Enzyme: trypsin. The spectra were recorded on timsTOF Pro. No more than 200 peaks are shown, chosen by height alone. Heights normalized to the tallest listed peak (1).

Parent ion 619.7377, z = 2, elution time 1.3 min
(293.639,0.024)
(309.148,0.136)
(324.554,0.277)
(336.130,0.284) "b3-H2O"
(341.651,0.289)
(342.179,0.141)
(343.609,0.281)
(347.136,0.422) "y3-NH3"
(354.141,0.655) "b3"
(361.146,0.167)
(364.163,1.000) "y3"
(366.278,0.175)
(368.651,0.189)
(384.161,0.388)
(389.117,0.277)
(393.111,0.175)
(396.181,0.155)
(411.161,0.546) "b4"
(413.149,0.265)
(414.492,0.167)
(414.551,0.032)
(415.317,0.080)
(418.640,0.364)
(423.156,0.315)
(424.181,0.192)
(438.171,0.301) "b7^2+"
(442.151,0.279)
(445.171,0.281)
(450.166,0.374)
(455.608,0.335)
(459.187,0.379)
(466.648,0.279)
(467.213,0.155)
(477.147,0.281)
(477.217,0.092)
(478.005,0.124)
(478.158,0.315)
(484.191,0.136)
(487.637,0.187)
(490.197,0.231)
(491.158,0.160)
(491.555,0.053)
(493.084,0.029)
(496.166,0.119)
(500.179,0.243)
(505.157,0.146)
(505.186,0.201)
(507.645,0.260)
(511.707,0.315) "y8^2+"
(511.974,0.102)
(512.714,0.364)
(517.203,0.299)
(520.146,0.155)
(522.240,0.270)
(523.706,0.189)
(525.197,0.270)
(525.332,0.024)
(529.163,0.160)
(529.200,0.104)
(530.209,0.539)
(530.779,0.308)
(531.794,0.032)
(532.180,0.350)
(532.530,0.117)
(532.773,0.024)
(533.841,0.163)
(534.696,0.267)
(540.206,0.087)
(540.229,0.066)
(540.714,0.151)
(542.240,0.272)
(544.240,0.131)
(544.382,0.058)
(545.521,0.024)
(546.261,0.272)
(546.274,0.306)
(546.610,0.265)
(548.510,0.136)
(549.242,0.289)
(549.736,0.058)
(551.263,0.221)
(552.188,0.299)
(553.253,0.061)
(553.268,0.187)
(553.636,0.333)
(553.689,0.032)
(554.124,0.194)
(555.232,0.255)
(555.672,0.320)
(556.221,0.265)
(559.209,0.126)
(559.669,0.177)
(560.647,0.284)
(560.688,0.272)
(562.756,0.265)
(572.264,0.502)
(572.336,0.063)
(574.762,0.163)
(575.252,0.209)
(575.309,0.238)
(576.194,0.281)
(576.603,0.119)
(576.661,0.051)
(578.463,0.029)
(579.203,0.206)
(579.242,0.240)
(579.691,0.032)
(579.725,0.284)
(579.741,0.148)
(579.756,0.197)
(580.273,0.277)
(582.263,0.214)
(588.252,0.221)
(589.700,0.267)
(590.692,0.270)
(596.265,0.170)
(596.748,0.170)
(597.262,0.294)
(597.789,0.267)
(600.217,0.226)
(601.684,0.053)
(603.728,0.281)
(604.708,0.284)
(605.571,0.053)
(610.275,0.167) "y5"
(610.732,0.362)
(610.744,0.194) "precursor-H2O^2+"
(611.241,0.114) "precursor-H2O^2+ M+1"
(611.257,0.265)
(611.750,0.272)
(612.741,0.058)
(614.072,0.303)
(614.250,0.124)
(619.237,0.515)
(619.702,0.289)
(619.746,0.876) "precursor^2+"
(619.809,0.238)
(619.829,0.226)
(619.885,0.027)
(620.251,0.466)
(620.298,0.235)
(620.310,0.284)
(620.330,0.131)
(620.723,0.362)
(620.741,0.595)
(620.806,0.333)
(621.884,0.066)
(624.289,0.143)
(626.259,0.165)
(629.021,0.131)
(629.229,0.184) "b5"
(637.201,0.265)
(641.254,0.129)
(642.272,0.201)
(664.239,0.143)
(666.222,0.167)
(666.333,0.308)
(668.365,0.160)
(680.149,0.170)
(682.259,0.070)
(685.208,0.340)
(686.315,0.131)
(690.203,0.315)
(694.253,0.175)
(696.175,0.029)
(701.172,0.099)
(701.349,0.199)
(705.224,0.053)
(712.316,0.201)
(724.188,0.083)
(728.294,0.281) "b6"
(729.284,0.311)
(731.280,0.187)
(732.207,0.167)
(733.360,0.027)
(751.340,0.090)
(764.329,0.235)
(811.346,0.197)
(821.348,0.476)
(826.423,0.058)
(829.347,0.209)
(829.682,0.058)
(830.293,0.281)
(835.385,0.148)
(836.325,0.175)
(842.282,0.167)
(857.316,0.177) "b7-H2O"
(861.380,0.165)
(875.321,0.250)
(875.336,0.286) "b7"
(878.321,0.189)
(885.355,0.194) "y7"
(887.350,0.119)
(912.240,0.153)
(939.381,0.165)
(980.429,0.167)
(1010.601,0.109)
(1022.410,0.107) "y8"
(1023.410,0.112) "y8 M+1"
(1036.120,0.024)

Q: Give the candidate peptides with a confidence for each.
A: SEHGW[Dioxidation]VM[Oxidation]C[Carbamidomethyl]GK (probable)